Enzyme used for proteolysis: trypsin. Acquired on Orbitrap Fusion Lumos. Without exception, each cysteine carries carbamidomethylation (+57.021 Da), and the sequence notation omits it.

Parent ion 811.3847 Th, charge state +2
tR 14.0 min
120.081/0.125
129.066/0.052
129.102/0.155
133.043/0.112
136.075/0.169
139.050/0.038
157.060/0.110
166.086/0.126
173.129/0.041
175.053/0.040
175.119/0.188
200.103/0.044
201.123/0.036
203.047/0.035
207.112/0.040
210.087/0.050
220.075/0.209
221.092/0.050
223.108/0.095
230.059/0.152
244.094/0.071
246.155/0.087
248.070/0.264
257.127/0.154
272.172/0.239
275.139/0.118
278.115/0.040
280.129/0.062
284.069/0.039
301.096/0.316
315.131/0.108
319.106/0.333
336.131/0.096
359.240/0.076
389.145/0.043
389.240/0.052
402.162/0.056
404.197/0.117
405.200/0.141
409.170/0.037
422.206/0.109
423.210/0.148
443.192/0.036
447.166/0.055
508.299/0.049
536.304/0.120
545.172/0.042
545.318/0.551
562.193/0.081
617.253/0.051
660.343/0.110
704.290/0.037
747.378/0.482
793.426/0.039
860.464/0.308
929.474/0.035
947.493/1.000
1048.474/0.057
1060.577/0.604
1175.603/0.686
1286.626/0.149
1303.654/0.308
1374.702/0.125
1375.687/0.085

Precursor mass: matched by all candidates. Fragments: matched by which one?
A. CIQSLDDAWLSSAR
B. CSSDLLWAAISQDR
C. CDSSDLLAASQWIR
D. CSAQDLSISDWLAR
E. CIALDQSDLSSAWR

Answer D: CSAQDLSISDWLAR. Matched ions (b and y): 2 for A, 3 for B, 1 for C, 16 for D and 1 for E.

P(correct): 99%
Peak labels:
a_1: 133.043
int(LS-CO): 173.129
y_1: 175.119
int(AQ): 200.103
int(LS): 201.123
a_2: 220.075
b_2-H2O: 230.059
int(QD): 244.094
y_2: 246.155
b_2: 248.070
b_3-H2O: 301.096
int(AQD): 315.131
b_3: 319.106
y_3: 359.240
int(SDW): 389.145
int(SAQD): 402.162
b_4: 447.166
y_4: 545.318
b_5: 562.193
y_5: 660.343
y_6: 747.378
y_7: 860.464
y_8-H2O: 929.474
y_8: 947.493
y_9: 1060.577
y_10: 1175.603
y_11-NH3: 1286.626
y_11: 1303.654
y_12: 1374.702